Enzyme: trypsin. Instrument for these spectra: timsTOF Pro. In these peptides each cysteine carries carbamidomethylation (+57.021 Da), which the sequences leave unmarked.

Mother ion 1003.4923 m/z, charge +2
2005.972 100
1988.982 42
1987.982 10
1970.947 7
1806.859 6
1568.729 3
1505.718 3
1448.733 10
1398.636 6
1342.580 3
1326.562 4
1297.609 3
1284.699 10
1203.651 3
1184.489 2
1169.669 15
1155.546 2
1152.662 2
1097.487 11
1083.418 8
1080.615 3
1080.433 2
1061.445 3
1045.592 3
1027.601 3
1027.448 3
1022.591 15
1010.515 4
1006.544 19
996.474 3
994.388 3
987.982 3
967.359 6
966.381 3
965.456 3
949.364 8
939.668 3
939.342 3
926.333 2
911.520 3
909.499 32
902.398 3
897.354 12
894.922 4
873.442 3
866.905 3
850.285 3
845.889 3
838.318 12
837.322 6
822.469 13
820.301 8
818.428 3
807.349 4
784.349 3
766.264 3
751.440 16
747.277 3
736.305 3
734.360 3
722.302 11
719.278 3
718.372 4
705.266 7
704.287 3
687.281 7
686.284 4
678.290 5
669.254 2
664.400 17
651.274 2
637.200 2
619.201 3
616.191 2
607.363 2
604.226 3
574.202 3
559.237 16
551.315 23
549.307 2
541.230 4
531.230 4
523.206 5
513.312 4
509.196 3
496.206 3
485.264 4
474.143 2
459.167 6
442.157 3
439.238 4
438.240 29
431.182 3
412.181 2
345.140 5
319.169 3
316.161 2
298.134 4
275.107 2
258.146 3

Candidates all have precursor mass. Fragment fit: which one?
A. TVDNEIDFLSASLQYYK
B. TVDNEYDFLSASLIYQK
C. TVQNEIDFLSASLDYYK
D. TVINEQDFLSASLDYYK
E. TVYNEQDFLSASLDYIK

The answer is TVDNEYDFLSASLIYQK, option B. Ion types: b and y; matched: 1 for A, 16 for B, 0 for C, 0 for D and 0 for E.

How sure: 0.99
Explained peaks: 438.240 y3 | 551.315 y4 | 664.400 y5 | 751.440 y6 | 822.469 y7 | 909.499 y8 | 1022.591 y9 | 1169.669 y10 | 1284.699 y11 | 559.237 b5 | 722.302 b6 | 837.322 b7 | 1097.487 b9 | 1184.489 b10 | 1342.580 b12 | 1568.729 b14 | 258.146 y2-NH3 | 894.922 y15-NH3++ | 298.134 b3-H2O | 412.181 b4-H2O | 541.230 b5-H2O | 704.287 b6-H2O | 705.266 b6-NH3 | 820.301 b7-NH3 | 966.381 b8-H2O | 967.359 b8-NH3 | 1080.433 b9-NH3 | 2005.972 parent